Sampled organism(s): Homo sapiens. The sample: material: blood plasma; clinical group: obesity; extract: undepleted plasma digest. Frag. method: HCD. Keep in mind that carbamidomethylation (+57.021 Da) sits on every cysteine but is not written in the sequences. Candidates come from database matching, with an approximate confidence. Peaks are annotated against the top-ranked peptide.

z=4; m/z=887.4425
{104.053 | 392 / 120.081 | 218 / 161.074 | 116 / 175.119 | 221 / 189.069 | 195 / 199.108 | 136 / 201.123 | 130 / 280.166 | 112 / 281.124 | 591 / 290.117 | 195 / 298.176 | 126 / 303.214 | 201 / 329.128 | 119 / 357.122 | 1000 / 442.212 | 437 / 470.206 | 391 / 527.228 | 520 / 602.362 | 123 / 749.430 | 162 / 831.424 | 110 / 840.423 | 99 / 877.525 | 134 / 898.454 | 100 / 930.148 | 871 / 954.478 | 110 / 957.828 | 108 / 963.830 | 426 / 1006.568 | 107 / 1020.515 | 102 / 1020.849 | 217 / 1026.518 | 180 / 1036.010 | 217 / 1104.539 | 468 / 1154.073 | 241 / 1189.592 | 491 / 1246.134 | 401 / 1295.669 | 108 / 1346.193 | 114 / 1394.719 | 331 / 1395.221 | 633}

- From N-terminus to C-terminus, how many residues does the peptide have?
  A total of 30 residues.

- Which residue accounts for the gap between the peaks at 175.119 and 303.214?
  The two peaks differ by 128.095; this matches lysine (K), residue mass 128.095.

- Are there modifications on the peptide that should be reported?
  Yes. The peptide carries the following: cyclisation to pyroglutamate on the N-terminus.

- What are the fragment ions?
  y1: 175.119
y2: 303.214
y5: 602.362
y6: 749.430
y7: 877.525
y8: 1006.568
y13++: 840.423
y15++: 954.478
y16++: 1036.010
y17++: 1104.539
y18++: 1154.073
y19++: 1189.592
y20++: 1246.134
y21++: 1295.669
y22++: 1346.193
y23++: 1394.719
y23+++: 930.148
y24+++: 963.830
y26+++: 1026.518
b3: 357.122
b4: 470.206
b5: 527.228
y13-H2O++: 831.424
a3: 329.128
a4: 442.212
internal GM-CO: 161.074
internal GM: 189.069
internal TP: 199.108
internal TV: 201.123
internal PTV-H2O: 280.166
internal GMT: 290.117
internal PTV: 298.176
Imm-M: 104.053
Imm-F: 120.081
y23++ M+1: 1395.221

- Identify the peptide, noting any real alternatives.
  - [Gln->pyro-Glu]-QNMIGMTPTVIAVHYLDETEQWEKFGLEKR, probability 99%

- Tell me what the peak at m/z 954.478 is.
  Peak m/z 954.478 -> y15++: the last 15 residues (LDETEQWEKFGLEKR), charge 2+.

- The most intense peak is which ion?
  m/z 357.122 = b3; the first 3 residues (QNM), charge 1+.